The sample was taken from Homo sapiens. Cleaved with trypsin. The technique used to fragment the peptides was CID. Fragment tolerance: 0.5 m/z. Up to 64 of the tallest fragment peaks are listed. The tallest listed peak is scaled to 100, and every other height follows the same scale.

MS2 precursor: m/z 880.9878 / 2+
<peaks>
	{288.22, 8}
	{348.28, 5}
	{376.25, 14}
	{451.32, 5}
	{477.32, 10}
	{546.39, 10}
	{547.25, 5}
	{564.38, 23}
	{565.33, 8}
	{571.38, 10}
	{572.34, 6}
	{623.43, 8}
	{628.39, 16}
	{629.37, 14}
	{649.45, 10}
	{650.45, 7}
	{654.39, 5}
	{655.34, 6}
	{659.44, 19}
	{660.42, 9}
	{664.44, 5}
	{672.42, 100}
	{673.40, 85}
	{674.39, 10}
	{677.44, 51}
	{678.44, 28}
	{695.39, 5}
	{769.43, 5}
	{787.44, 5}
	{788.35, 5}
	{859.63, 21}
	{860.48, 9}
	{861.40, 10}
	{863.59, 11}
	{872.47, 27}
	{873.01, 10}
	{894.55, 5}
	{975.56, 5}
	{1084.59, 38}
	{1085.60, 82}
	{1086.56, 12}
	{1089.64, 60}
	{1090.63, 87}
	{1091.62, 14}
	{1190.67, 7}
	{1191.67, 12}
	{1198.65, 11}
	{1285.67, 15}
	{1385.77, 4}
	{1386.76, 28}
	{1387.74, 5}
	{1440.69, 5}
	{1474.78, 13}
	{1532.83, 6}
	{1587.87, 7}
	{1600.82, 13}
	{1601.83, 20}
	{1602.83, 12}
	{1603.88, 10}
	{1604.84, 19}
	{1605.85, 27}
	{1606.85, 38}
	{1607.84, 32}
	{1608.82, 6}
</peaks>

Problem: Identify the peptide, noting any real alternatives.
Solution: [TMTpro]-ATSLPSLDTPGELR
Chance of being right: 99%
Alternatives: n/a

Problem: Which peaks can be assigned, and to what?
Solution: y2 288.22, a1 348.28, b1 376.25, b2 477.32, b3-H2O 546.39, b3-H2O isotope 547.25, b3 564.38, b3 isotope 565.33, y5 571.38, a4 649.45, y6-H2O 654.39, y6-NH3 655.34, b4-H2O 659.44, b4-H2O isotope 660.42, y6 672.42, b4 677.44, b4 isotope 678.44, y7-H2O 769.43, y7 787.44, b6 861.40, y10 1084.59, b8 1089.64, b9 1190.67, y13 1385.77